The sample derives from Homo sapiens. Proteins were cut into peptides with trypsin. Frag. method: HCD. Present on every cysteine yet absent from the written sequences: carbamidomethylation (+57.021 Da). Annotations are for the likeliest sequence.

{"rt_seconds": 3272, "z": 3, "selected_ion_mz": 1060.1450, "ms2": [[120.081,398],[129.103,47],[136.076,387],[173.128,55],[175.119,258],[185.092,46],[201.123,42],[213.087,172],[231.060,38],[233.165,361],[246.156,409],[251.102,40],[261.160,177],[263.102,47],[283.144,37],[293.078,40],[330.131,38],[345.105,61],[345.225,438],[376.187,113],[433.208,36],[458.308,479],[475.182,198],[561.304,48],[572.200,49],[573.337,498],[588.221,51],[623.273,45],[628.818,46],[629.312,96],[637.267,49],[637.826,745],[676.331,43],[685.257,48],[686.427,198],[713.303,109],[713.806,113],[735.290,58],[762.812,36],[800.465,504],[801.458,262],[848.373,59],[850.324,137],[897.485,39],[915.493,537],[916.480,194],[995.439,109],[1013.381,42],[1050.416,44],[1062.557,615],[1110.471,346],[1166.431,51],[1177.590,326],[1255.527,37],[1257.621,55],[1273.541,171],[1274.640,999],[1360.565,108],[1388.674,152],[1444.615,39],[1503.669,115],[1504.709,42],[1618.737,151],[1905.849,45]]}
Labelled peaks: 1274.640 is y(11) | 637.826 is y(11)++ | 1062.557 is y(9) | 915.493 is y(8) | 800.465 is y(7) | 573.337 is y(5) | 458.308 is y(4) | 345.225 is y(3) | 246.156 is y(2) | 120.081 is Imm-F | 136.076 is Imm-Y | 233.165 is a(2) | 1110.471 is b(10) | 1177.590 is y(10) | 175.119 is y(1) | 686.427 is y(6) | 475.182 is PDFD internal | 261.160 is b(2) | 213.087 is PD internal | 1273.541 is b(11) | 1388.674 is y(12) | 1618.737 is y(14) | 376.187 is b(3) | 995.439 is b(9) | 1360.565 is b(12) | 629.312 is y(11)-NH3++ | 345.105 is DDN internal | 848.373 is b(8) | 1257.621 is y(11)-NH3 | 173.128 is TV-CO internal | 637.267 is b(11)++ | 561.304 is b(5) | 263.102 is DF internal | 628.818 is y(11)-H2O++ | 185.092 is PD-CO internal | 1050.416 is b(19)-NH3++ | 676.331 is b(6) | 201.123 is TV internal | 251.102 is YS internal | 897.485 is y(8)-H2O | 330.131 is VDD internal | 231.060 is DD internal | 1255.527 is b(11)-H2O | 433.208 is b(4)
Leading candidate: FLDGKDGDFDYSTVDDNPDFDNLDIVAR - firm
Calculated mass: 3177.4051 Da
Precursor error: +2.5 ppm
Bonds covered: 23 of 27
Measured neutral mass: 3177.413 Da
Order not shown by the fragments: F1-L2, G7-D8, T13-V14